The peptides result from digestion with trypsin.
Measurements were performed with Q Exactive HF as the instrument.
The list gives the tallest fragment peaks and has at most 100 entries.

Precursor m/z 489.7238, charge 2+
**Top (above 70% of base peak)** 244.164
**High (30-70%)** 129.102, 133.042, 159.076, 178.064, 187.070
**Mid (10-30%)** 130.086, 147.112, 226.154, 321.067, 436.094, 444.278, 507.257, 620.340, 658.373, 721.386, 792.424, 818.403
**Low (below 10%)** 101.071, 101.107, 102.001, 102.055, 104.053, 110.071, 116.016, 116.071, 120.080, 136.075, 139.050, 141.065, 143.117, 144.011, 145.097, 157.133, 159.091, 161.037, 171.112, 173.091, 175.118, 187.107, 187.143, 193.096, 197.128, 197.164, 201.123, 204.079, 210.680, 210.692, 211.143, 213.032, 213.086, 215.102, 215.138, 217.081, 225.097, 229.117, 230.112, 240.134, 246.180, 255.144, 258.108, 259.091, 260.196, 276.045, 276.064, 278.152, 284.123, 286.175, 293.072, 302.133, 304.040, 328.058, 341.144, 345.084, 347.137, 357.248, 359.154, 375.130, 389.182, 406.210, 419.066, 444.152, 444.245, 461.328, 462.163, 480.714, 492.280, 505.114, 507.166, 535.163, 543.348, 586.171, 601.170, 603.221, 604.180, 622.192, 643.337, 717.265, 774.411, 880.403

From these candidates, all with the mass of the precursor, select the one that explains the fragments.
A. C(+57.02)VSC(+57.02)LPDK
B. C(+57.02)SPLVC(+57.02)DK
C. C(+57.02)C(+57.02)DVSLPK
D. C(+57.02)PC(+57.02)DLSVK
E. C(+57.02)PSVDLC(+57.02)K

C.

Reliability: secure
Peak annotations: 101.107 [Imm-K]; 129.102 [y_1-18]; 130.086 [y_1-17]; 133.042 [a_1]; 147.112 [y_1]; 226.154 [y_2-18]; 244.164 [y_2]; 284.123 [internal DVS-18]; 293.072 [a_2]; 302.133 [internal DVS]; 321.067 [b_2]; 357.248 [y_3]; 375.130 [internal C(+57.02)DV]; 436.094 [b_3]; 444.278 [y_4]; 462.163 [internal C(+57.02)DVS]; 480.714 [p-18^2]; 507.166 [a_4]; 535.163 [b_4]; 543.348 [y_5]; 604.180 [b_5-18]; 622.192 [b_5]; 658.373 [y_6]; 717.265 [b_6-18]; 818.403 [y_7]